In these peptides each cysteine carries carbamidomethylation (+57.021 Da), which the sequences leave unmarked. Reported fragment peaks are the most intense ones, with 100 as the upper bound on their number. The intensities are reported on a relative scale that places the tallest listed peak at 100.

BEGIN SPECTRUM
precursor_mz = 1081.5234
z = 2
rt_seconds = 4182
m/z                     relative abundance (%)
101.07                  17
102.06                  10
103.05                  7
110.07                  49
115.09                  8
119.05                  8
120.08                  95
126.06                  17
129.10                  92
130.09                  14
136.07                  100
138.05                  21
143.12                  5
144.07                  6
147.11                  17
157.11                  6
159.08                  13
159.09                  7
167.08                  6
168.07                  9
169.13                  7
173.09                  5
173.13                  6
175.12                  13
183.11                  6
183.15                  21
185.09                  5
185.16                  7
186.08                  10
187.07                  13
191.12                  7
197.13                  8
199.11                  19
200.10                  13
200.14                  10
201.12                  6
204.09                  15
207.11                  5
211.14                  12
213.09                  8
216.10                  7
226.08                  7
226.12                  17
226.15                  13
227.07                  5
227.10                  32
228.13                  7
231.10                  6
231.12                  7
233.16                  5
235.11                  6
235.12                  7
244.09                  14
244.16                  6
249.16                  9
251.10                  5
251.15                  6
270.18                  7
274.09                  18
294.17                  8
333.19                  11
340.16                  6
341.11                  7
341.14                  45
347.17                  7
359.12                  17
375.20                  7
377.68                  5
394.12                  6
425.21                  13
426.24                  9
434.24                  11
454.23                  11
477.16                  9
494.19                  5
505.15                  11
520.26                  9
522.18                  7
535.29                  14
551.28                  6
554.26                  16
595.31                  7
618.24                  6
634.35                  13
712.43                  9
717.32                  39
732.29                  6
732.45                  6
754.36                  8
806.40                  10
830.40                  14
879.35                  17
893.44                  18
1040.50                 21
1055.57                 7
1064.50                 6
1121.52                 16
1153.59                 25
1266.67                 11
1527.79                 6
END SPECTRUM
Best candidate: QDDYLNFILFSGDVTTWK
Match confidence: 99%
Runners-up: n/a
Modifications: none
Calculated monoisotopic mass: 2161.0368 Da
Error: -2.1 ppm
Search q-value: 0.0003
Neutral mass: 2161.032 Da
Identified fragments: [(147.11, "y1"), (333.19, "y2"), (434.24, "y3"), (535.29, "y4"), (634.35, "y5"), (806.40, "y7"), (893.44, "y8"), (1040.50, "y9"), (1153.59, "y10"), (1266.67, "y11"), (1527.79, "y13"), (244.09, "b2"), (359.12, "b3"), (522.18, "b4"), (129.10, "y1-H2O"), (130.09, "y1-NH3"), (226.08, "b2-H2O"), (227.07, "b2-NH3"), (341.11, "b3-H2O"), (505.15, "b4-NH3"), (618.24, "b5-NH3"), (732.29, "b6-NH3"), (879.35, "b7-NH3"), (101.07, "a1"), (216.10, "a2"), (494.19, "a4"), (375.20, "int. LNF"), (394.12, "int. DDY"), (120.08, "immonium F"), (136.07, "immonium Y"), (159.09, "immonium W")]

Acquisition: Cleavage enzyme: trypsin. Instrument of acquisition: Q Exactive HF-X.